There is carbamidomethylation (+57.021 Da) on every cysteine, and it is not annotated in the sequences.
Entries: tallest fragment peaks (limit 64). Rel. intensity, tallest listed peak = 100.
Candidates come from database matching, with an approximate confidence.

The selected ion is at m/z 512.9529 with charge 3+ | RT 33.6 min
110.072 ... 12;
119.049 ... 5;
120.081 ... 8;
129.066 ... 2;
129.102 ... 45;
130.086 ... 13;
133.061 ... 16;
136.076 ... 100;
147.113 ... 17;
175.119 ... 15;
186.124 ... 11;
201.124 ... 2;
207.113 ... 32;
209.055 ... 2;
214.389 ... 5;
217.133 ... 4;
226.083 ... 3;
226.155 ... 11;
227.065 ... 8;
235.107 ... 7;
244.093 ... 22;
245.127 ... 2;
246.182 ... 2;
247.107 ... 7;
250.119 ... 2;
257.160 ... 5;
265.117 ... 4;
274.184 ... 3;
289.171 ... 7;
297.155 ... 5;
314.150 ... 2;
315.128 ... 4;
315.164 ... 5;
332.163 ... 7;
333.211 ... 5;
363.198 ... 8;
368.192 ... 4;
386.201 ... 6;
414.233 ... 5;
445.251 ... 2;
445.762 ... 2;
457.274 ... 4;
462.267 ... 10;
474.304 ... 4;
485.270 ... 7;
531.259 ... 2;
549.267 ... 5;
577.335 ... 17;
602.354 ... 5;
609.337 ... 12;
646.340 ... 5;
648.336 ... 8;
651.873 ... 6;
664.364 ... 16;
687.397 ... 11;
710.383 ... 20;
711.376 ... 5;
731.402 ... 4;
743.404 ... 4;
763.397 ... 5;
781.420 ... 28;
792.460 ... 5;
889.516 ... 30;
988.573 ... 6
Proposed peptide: YAGKEVPKSPFSVK
Chance of being right: 0.99
Modifications: none
Monoisotopic mass: 1535.8348 Da
Mass error: +1.4 ppm
Protein: Uncharacterized protein (DPMN_118122, A0A9D4JN80)
Species: Dreissena polymorpha
Observed mass: 1535.837 Da
Order not shown by the fragments: G3-E5, P10-F11
What each peak is:
  136.076 Y immonium
  129.102 y1-H2O
  207.113 a2
  889.516 y8
  577.335 y5
  147.113 y1
  664.364 y6
  130.086 y1-NH3
  186.124 internal GK
  687.397 y13++
  226.155 internal PK
  462.267 y4-H2O
  120.081 F immonium
  648.336 b6
  289.171 y5++
  235.107 b2
  332.163 internal SPF
  651.873 y12++
  386.201 internal AGKE
  988.573 y9
  257.160 internal AGK
  333.211 y3
  414.233 internal GKEV
  297.155 internal GKE-H2O
  792.460 y7
  646.340 b12++
  549.267 b5
  315.164 internal GKE
  217.133 internal PF-CO
  246.182 y2
  314.150 internal SPF-H2O
  245.127 internal PF
  531.259 b5-H2O
  129.066 internal AG

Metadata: The biological material was derived from Dreissena polymorpha. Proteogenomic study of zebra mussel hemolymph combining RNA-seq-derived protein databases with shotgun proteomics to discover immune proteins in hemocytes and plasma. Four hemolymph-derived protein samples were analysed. Protein cleavage by trypsin. The mass spectrometer used for acquisition was Q Exactive.